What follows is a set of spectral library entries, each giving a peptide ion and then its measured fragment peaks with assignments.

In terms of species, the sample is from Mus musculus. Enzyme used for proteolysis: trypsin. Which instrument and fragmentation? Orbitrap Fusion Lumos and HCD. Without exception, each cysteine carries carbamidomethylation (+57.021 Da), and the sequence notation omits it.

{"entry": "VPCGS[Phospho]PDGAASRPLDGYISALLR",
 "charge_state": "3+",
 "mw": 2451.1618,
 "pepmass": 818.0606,
 "Mz": [166.060, 169.096, 169.132, 175.118, 178.241, 197.127, 230.094, 234.123, 251.149, 258.090, 287.080, 315.111, 357.159, 384.133, 483.201, 559.355, 648.012, 672.434, 683.386, 720.364, 730.911, 752.377, 752.711, 758.390, 766.431, 779.376, 785.037, 785.375, 786.057, 793.256, 801.950, 802.452, 830.459, 836.445, 887.972, 888.472, 892.522, 927.984, 936.498, 971.011, 971.509, 980.473, 981.462, 998.519, 999.518, 1000.020, 1007.554, 1008.528, 1009.032, 1048.509, 1049.509, 1071.033, 1072.009, 1079.533, 1088.538, 1089.053, 1106.551, 1120.010, 1128.060, 1128.556, 1217.682, 1267.545, 1280.578, 1635.733],
 "relInt": [6, 5, 14, 18, 7, 13, 15, 5, 10, 17, 11, 10, 8, 44, 19, 5, 8, 5, 6, 8, 5, 38, 64, 6, 13, 5, 28, 68, 20, 4, 7, 9, 74, 4, 6, 12, 51, 10, 100, 12, 19, 11, 7, 5, 47, 68, 5, 5, 9, 5, 8, 10, 5, 41, 8, 6, 5, 5, 6, 15, 20, 5, 5, 5],
 "annotation": ["", "", "a2", "y1", "", "b2", "PC-CO internal", "", "", "PC internal", "", "PCG internal", "b3", "", "b5-H3PO4", "y5", "", "y6", "", "", "y13++", "", "", "", "y14++", "", "y22+++", "y22+++ M+1", "", "b7", "y15++", "y15++ M+1", "y16++", "", "y17++", "", "y8", "y18-NH3++", "y18++", "y19-H3PO4++", "y19-H3PO4++ M+1", "", "", "", "y20-H3PO4++", "y20-H3PO4++ M+1", "y9", "", "", "y20++", "", "", "", "y21-H3PO4++", "", "", "", "y21-NH3++", "y22-H3PO4++", "y22-H3PO4++ M+1", "y11", "", "", ""]}
Certainty: confident, 99%

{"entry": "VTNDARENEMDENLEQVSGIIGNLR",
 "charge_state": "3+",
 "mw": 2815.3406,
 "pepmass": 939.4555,
 "Mz": [169.133, 175.119, 187.144, 197.129, 201.123, 203.122, 215.139, 217.137, 226.119, 228.135, 229.118, 231.116, 240.097, 244.093, 244.131, 245.077, 258.109, 261.156, 314.208, 328.173, 357.178, 374.240, 430.148, 459.270, 475.246, 485.274, 502.302, 543.233, 572.354, 628.334, 685.308, 742.461, 743.454, 805.393, 816.370, 829.494, 928.563, 934.444, 944.967, 945.448, 1000.489, 1008.991, 1029.470, 1056.617, 1064.500, 1073.513, 1122.522, 1131.032, 1160.520, 1178.564, 1185.664, 1187.574, 1253.090, 1275.541, 1302.629, 1387.614, 1404.599, 1405.584, 1515.694, 1518.593, 1519.645, 1644.725, 1759.749, 1760.773],
 "relInt": [7, 13, 100, 7, 10, 11, 92, 9, 17, 9, 7, 11, 8, 8, 9, 10, 8, 33, 43, 8, 7, 12, 10, 15, 8, 9, 15, 7, 18, 7, 8, 23, 11, 11, 9, 75, 22, 13, 25, 10, 11, 12, 13, 21, 9, 22, 9, 35, 9, 8, 20, 33, 35, 16, 19, 7, 10, 10, 8, 7, 7, 8, 9, 12],
 "annotation": ["", "y1", "", "", "b2", "", "", "", "VSG-H2O internal", "", "", "", "", "", "VSG internal", "", "", "", "", "", "ENL internal", "", "", "y4", "", "", "", "", "y5", "", "", "y7", "", "", "b14++", "y8", "y9", "", "", "", "", "", "b9", "y10", "", "", "", "", "b10", "", "y11", "", "", "b11", "", "", "b12", "", "", "b13", "", "", "", "b15"]}
Certainty: confident, 99%

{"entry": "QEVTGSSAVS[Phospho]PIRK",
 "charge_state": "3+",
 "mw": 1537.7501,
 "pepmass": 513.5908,
 "Mz": [147.112, 159.075, 173.128, 175.118, 178.240, 195.076, 201.123, 212.102, 213.087, 228.098, 230.113, 240.098, 241.081, 257.180, 258.108, 291.690, 303.214, 305.687, 312.155, 318.143, 339.165, 340.152, 341.224, 357.178, 376.741, 385.260, 411.253, 413.217, 420.258, 441.200, 443.249, 463.774, 464.266, 464.701, 465.261, 468.925, 469.252, 474.268, 474.928, 483.279, 492.286, 497.237, 533.805, 541.272, 542.809, 566.255, 582.372, 584.261, 591.796, 592.335, 610.366, 653.288, 671.299, 679.296, 680.353, 681.441, 686.354, 724.326, 742.336, 752.479, 753.473, 779.411, 839.509, 983.551],
 "relInt": [15, 12, 18, 20, 11, 14, 18, 16, 11, 11, 16, 20, 23, 10, 21, 26, 12, 10, 15, 9, 15, 10, 34, 9, 15, 11, 9, 11, 39, 21, 9, 24, 43, 14, 77, 13, 20, 22, 100, 12, 76, 10, 24, 21, 97, 16, 59, 9, 11, 20, 16, 28, 29, 12, 15, 62, 16, 10, 28, 34, 9, 12, 15, 13],
 "annotation": ["y1", "TG internal", "VT-CO internal", "", "", "", "VT internal", "", "", "", "a2", "b2-H2O", "b2-NH3", "y4++", "b2", "y5-H3PO4++", "y2", "", "", "", "b3-H2O", "b3-NH3", "y6-H3PO4++", "b3", "y7-H3PO4++", "", "", "", "y8-H3PO4++", "b4-NH3", "", "y9-H3PO4++", "", "", "", "", "y8++", "", "", "", "y10-H3PO4++", "b5-H2O", "", "y10++", "y11-H3PO4++", "", "y5-H3PO4", "b6-H2O", "y11++", "y12-H3PO4++", "", "", "b7-H2O", "", "y5", "y6-H3PO4", "", "", "b8-H2O", "y7-H3PO4", "", "y6", "y8-H3PO4", "y10-H3PO4"]}
Certainty: confident, 99%